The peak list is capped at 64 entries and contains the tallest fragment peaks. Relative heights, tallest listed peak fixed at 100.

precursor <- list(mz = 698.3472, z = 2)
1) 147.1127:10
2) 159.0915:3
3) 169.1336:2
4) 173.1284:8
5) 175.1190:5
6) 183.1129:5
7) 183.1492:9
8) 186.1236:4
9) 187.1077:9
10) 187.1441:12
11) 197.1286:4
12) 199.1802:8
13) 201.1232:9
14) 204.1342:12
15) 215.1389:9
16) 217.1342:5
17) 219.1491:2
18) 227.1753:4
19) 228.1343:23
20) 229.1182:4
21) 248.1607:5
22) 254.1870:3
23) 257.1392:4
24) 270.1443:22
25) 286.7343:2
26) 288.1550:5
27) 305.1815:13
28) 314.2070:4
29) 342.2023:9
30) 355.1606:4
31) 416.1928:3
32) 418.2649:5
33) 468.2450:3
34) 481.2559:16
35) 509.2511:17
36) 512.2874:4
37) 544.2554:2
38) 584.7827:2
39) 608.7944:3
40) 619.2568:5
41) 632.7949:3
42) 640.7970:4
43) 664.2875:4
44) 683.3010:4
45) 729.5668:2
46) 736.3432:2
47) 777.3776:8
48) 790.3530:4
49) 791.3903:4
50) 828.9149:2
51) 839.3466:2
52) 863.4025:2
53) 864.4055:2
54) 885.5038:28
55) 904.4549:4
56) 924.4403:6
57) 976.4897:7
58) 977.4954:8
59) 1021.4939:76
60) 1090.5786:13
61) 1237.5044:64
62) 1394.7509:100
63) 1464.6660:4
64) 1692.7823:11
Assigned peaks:
| m/z | ion |
|---|---|
| 175.1190 | y1 |
| 664.2875 | y6 |
| 777.3776 | y7 |
| 924.4403 | y8 |
| 1021.4939 | y9 |
| 584.7827 | y10++ |
| 228.1343 | b3 |
Ranking:
- GAVFPFLESESGR [0.99]
PTMs: none | Elemental formula: C63H94N16O20 | Calculated monoisotopic mass: 1394.6830 Da | Share of listed intensity explained: 19% | Backbone bonds with an ion: 6 of 12 | Protein's organism: Mus musculus | Order not shown by the fragments: G1-V3, E8-G12

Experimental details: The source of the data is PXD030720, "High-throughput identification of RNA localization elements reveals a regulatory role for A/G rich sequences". Sample organism: Mus musculus. Sample conditions: material: RNA pull-down eluate from differentiated neuronal cell lysate; extract: desthiobiotinylated RNA affinity purification. The sample was digested using trypsin. Mass spectrometer: Q Exactive HF. Where isotope peaks gave a fragment's charge, it was converted to its singly charged m/z.